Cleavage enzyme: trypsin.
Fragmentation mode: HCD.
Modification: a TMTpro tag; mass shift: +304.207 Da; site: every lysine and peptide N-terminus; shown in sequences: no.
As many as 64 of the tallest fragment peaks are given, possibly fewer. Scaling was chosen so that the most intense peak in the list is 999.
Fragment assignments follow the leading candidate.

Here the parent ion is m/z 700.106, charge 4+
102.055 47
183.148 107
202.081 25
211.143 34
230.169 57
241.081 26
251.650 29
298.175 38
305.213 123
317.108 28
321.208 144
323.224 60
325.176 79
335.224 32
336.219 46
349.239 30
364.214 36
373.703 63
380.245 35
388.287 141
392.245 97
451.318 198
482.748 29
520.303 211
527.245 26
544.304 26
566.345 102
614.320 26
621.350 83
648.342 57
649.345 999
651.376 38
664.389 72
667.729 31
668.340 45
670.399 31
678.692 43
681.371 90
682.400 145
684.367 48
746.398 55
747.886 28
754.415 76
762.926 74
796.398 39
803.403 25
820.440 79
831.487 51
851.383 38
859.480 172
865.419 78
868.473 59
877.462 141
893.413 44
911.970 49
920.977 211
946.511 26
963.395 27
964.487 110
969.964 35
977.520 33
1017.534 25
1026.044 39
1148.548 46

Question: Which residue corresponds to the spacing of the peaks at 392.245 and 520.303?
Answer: Subtraction gives 128.058, which matches the residue mass of glutamine (Q) (128.059).

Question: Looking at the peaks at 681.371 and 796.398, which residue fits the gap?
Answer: The distance between the peaks is 115.027, which fits the residue mass of aspartate (D), 115.027.

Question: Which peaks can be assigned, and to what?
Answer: 451.318 -> y1 | 566.345 -> y2 | 681.371 -> y3 | 796.398 -> y4 | 963.395 -> y5 | 747.886 -> y7^2 | 969.964 -> y11^2 | 392.245 -> b1 | 520.303 -> b2 | 649.345 -> b3 | 746.398 -> b4 | 859.480 -> b5 | 946.511 -> b6 | 868.473 -> b10^2 | 865.419 -> y5-98 | 964.487 -> y6-98 | 482.748 -> y6-98^2 | 762.926 -> y8-98^2 | 803.403 -> y8-17^2 | 820.440 -> y9-98^2 | 877.462 -> y10-98^2 | 920.977 -> y11-98^2 | 977.520 -> y12-98^2 | 1026.044 -> y13-98^2 | 621.350 -> a3 | 831.487 -> a5 | 183.148 -> internal PI-28 | 202.081 -> internal SN | 211.143 -> internal PI | 298.175 -> internal PIS | 317.108 -> internal SND | 527.245 -> internal PISND | 102.055 -> Imm-E | 305.213 -> cleaved tag

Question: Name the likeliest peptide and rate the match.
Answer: SQEPISNDQKVS(+79.97)DDDK (almost certain)

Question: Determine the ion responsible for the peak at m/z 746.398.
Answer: It is b4 at m/z 746.398: the first 4 residues (SQEP), charge 1+.